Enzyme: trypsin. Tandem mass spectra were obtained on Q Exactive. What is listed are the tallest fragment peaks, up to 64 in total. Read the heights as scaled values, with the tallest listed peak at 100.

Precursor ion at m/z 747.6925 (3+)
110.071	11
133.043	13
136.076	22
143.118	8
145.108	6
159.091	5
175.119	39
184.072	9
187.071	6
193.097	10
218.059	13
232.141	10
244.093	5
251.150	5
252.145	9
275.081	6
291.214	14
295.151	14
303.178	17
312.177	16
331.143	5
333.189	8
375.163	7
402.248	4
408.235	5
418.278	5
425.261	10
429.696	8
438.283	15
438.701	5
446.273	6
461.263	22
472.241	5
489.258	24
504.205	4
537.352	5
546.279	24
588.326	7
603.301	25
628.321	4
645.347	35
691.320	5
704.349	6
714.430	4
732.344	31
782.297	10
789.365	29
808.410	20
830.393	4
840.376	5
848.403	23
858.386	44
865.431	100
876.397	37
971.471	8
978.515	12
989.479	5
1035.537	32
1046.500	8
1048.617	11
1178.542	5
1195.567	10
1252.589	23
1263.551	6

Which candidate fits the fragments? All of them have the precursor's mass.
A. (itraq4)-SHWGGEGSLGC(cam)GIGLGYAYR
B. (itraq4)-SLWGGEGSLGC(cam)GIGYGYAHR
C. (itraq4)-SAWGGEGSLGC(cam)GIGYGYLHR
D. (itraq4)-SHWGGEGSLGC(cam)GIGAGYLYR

Choose C, (itraq4)-SAWGGEGSLGC(cam)GIGYGYLHR.

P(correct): 99%
Peaks accounted for: imm H at 110.071, imm C(cam) at 133.043, imm Y at 136.076, cleaved tag at 145.108, imm W at 159.091, y1 at 175.119, int GE at 187.071, int GC(cam) at 218.059, b1 at 232.141, int GGE at 244.093, int LH at 251.150, int GC(cam)G at 275.081, y2-NH3 at 295.151, b2 at 303.178, y2 at 312.177, int LGC(cam) at 331.143, y3-NH3 at 408.235, y3 at 425.261, a3 at 461.263, b3 at 489.258, b4 at 546.279, y4 at 588.326, b5 at 603.301, y5-NH3 at 628.321, y5 at 645.347, a6 at 704.349, b6 at 732.344, b7 at 789.365, y6 at 808.410, y16(2+) at 848.403, b8-H2O at 858.386, y7 at 865.431, b8 at 876.397, b9-H2O at 971.471, y8 at 978.515, b9 at 989.479, y9 at 1035.537, b10 at 1046.500, y10-NH3 at 1178.542, y10 at 1195.567, y11 at 1252.589, b12 at 1263.551